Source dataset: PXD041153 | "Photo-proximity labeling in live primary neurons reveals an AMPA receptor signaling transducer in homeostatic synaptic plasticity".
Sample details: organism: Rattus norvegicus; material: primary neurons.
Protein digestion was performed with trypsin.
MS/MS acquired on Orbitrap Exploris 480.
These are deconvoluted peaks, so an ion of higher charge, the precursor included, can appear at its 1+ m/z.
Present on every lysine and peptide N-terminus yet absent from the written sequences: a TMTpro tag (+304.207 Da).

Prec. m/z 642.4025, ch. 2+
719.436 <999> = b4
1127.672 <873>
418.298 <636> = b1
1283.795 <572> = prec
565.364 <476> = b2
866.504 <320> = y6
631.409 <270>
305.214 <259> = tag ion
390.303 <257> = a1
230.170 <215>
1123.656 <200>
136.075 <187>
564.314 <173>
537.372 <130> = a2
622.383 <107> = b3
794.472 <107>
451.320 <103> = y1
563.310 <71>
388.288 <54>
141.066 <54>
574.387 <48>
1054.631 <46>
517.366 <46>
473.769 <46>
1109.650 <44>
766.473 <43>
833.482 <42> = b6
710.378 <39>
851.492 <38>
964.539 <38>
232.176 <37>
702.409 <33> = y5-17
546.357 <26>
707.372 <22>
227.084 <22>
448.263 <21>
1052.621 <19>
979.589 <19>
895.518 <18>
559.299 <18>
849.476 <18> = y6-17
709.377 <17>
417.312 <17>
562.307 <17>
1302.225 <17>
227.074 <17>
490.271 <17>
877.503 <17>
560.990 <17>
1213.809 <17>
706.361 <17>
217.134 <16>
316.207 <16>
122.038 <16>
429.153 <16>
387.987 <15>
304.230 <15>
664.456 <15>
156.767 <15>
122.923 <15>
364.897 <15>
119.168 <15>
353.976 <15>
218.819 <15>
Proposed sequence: LFGPGGK
How sure: likely, 80%
Also possible: anything else - long shot, 20%
Observed mass: 1282.790 Da